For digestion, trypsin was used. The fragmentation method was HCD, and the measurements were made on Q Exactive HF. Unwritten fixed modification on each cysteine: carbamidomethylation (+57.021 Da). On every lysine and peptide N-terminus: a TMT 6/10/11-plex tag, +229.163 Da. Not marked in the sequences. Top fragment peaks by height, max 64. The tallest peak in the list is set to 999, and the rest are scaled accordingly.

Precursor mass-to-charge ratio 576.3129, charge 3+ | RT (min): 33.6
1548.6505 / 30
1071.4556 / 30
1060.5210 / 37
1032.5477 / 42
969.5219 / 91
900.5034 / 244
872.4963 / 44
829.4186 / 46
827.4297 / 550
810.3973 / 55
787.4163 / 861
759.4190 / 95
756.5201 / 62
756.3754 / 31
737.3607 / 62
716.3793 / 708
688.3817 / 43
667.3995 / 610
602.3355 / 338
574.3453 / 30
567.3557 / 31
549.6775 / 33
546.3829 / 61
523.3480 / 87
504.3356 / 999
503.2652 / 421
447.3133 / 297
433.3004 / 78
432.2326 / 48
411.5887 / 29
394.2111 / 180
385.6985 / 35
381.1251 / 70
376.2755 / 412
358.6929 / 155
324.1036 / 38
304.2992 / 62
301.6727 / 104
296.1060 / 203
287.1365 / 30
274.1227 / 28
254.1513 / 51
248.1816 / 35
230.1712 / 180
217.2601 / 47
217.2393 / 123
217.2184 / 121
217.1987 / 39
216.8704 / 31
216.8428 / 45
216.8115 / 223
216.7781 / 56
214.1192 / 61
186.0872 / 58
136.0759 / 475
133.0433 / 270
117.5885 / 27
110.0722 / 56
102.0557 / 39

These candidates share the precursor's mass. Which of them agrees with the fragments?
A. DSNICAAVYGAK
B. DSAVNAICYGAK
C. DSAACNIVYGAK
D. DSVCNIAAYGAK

Chosen: B (DSAVNAICYGAK).

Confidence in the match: 0.99
Fragment ions:
y1: 376.28
y2: 447.31
y3: 504.34
y4: 667.40
y5: 827.43
b2: 432.23
b3: 503.27
b4: 602.34
b5: 716.38
b6: 787.42
b7: 900.50
y5-NH3: 810.40
a5: 688.38
a6: 759.42
int. NA: 186.09
int. VN: 214.12
int. IC: 274.12
int. CY-CO: 296.11
int. CY: 324.10
int. CYG: 381.13
C(cam) immonium: 133.04
Y immonium: 136.08
intact tag: 230.17